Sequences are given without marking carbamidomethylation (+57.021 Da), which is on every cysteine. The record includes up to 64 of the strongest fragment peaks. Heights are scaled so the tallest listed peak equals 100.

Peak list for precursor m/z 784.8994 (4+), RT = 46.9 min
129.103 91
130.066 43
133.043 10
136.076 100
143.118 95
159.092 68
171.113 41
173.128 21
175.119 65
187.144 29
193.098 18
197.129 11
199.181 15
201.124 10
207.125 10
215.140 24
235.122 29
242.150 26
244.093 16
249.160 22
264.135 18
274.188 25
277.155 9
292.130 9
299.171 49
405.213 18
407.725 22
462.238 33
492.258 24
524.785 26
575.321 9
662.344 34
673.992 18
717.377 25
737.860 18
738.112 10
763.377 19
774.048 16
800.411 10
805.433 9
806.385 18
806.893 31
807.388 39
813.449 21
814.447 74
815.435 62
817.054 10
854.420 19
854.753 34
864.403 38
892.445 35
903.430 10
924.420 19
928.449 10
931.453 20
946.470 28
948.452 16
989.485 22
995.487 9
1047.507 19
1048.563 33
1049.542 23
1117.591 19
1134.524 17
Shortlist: {"GLQYLLEKGDYKDSSDFGAPHPQVQ[Deamidated]SVR selected as M+1": "90%"}
Calculated mass: 3134.5309 Da
Explained intensity: 58%
Backbone bonds with an ion: 15 of 27
Protein match: Beta-crystallin B2 (CRYBB2, P43320)
Residues: 161-188
Order not fixed by the main ion series: G1-L2, L6-D10, S15-D16, F17-A19, P20-H21, Q23-S26
Peak labels: imm. Y at 136.076 | a2 at 143.118 | b2 at 171.113 | y1 at 175.119 | int. PH-CO at 207.125 | int. PH at 235.122 | int. LQ at 242.150 | int. YL-CO at 249.160 | int. QY-CO at 264.135 | y2 at 274.188 | int. YL at 277.155 | int. QY at 292.130 | b3 at 299.171 | int. LQY at 405.213 | y7^2 at 407.725 | b4 at 462.238 | y9^2 at 524.785 | b5 at 575.321 | y12^2 at 662.344 | y6 at 717.377 | y14^2 at 763.377 | b7-NH3 at 800.411 | y15^2 at 806.893 | y15^2 M+1 at 807.388 | y7 at 814.447 | y23^3 at 854.420 | y23^3 M+1 at 854.753 | y16^2 at 864.403 | y17^2 at 928.449 | y25^3 at 946.470 | y9 at 1048.563 | b10 at 1117.591

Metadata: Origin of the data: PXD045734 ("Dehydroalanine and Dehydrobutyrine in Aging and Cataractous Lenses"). The sample comes from Homo sapiens. Recorded for this sample: material: lens fiber cells; extract: urea-insoluble fraction; lens region: outer nucleus. Protein cleavage by trypsin. Acquired on Q Exactive with HCD.